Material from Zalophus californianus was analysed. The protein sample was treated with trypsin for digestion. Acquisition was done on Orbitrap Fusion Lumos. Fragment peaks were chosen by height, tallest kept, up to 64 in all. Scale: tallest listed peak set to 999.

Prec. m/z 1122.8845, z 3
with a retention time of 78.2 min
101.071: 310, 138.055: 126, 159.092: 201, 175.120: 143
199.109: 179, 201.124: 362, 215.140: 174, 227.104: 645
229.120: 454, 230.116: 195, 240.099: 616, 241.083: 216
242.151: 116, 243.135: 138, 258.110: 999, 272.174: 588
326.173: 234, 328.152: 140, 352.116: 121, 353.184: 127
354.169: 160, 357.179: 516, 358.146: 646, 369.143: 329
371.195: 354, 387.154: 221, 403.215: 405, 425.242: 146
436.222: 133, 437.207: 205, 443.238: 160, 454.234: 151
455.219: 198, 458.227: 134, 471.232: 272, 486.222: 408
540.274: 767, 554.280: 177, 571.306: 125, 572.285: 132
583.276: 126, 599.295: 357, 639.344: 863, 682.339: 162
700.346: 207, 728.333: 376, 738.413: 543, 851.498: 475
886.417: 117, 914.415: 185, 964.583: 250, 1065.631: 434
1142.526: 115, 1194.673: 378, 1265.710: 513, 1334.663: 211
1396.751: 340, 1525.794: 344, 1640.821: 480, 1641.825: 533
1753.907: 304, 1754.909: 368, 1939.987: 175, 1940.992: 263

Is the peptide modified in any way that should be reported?
None to report.

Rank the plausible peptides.
VEQELTPEMLQEWLDEMAETLLVVHMPR
Estimated confidence: confident, 99%
Not ruled out: none

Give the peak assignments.
Q immonium 101.07 | W immonium 159.09 | y1 175.12 | internal-TP 199.11 | a2 201.12 | internal-LT 215.14 | internal-PE 227.10 | b2 229.12 | internal-EQ-CO 230.12 | internal-EQ-H2O 240.10 | internal-LQ 242.15 | internal-EL 243.14 | internal-EQ 258.11 | y2 272.17 | internal-TPE 328.15 | internal-QEL-H2O 353.18 | b3 357.18 | internal-PEM 358.15 | internal-EQE-H2O 369.14 | internal-QEL 371.20 | internal-EQE 387.15 | y3 403.22 | a4 458.23 | internal-PEML 471.23 | b4 486.22 | y4 540.27 | y5 639.34 | b6-H2O 682.34 | internal-PEMLQE 728.33 | y6 738.41 | y7 851.50 | y8 964.58 | y9 1065.63 | y10 1194.67 | y11 1265.71 | y12 1396.75 | y13 1525.79 | y14 1640.82 | y14 isotope 1641.83 | y15 1753.91 | y15 isotope 1754.91 | y16 1939.99 | y16 isotope 1940.99

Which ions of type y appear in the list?
y1, y2, y3, y4, y5, y6, y7, y8, y9, y10, y11, y12, y13, y14, y15 and y16.